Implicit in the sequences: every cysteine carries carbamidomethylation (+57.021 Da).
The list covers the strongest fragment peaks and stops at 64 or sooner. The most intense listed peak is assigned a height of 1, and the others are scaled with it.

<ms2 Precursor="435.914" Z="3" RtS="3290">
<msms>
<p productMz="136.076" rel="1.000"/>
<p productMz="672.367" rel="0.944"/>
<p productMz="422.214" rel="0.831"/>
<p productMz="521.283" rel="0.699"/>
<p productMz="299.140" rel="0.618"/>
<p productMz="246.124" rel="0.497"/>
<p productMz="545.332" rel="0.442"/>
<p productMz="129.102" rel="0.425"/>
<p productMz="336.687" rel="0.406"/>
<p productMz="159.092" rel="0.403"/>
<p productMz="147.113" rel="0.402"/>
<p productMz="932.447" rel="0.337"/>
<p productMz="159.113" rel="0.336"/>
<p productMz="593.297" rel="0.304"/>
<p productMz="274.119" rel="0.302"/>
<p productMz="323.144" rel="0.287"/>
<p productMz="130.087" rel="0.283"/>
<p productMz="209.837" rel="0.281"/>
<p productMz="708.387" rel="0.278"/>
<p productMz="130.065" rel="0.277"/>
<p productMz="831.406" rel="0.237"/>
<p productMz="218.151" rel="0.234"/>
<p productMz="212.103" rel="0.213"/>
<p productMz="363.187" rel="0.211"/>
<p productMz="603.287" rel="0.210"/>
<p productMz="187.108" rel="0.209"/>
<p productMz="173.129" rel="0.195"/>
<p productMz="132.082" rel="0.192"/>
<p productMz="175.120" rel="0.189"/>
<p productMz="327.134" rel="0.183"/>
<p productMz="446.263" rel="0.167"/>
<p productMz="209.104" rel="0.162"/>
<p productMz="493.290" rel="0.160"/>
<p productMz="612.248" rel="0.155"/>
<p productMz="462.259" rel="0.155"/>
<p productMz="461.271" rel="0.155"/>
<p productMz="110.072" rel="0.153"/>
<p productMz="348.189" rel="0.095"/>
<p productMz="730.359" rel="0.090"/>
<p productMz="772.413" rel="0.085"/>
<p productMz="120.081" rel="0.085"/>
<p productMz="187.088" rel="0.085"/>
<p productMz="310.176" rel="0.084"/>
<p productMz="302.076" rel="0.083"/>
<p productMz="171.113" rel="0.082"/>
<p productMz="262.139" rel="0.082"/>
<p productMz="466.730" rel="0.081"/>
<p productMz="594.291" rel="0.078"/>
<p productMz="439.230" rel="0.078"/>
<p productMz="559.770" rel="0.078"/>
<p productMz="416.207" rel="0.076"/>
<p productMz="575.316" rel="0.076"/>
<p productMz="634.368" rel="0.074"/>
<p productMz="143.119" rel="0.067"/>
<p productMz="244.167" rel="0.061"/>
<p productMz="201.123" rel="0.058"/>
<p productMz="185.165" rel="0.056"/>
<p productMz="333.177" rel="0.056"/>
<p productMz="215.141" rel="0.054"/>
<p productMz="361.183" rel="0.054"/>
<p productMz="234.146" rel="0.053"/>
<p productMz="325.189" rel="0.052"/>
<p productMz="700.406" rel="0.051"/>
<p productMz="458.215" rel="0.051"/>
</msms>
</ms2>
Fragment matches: 147.113: y1 +K | 234.146: y2 +S | 348.189: y3 +N | 461.271: y4 +L | 575.316: y5 +N | 672.367: y6 +P | 336.687: y6++ | 209.104: b2 +AH | 323.144: b3 +N | 422.214: b4 +V | 521.283: b5 +V | 634.368: b6 +I | 129.102: y1-H2O | 130.087: y1-NH3 | 493.290: a5 | 325.189: int(IPN) | 439.230: int(PNLN) | 110.072: immonium H
Matches:
* AHNVVIPNLNSK (near certain)
PTMs: none
Monoisotopic mass: 1304.7201 Da
Bonds covered: 10 of 11
From protein: Glycosyl transferase family 2 (BSQ49_04345, A0A3S6QX95)
Residues: 77-88
Species: Liquorilactobacillus hordei
Measured neutral mass: 1304.720 Da
Likely co-fragmented peptide: VSWTTHMVTDK, charge 3, m/z 435.55; its peaks: 187.108: b2 | 262.139: y2 | 363.187: y3 | 462.259: y4 | 593.297: y5 | 730.359: y6 | 831.406: y7 | 932.447: y8

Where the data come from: Conditions of this sample: organism: Liquorilactobacillus hordei; strain: TMW 1.1822; material: whole culture cells; treatment: none (single culture); time: 10 hour; medium: water kefir medium. The peptides come from proteins digested with trypsin. The instrument in this experiment was Q Exactive HF; ions were fragmented by HCD.